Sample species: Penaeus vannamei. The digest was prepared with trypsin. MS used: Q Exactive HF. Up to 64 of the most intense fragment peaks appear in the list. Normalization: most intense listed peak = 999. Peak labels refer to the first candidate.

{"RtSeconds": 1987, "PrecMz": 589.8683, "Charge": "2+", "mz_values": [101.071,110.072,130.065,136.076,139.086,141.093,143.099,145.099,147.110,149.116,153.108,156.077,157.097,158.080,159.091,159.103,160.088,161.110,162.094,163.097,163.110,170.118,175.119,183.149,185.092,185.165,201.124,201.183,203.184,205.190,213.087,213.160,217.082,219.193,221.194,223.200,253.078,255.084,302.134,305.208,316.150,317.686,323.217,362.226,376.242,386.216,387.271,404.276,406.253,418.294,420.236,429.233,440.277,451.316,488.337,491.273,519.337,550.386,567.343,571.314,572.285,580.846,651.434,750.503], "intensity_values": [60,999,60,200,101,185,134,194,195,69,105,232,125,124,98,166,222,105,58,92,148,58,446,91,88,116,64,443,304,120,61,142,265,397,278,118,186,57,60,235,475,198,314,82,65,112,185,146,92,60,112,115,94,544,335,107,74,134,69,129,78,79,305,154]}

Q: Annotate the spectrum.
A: {"b2": 217.082, "b3": 316.150, "b4": 429.233, "y1": 451.316, "y2": 550.386, "y3": 651.434, "y4": 750.503}

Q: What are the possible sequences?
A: TDVLVTVK[iTRAQ8plex] (confidence 99%)

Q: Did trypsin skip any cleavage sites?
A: None were missed.

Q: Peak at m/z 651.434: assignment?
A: Peak m/z 651.434 -> y3: the last 3 residues (TVK), charge 1+.

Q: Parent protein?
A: Ribosomal RNA-processing protein 42 (C7M84_017432, A0A3R7LUG2), residues 56 to 63.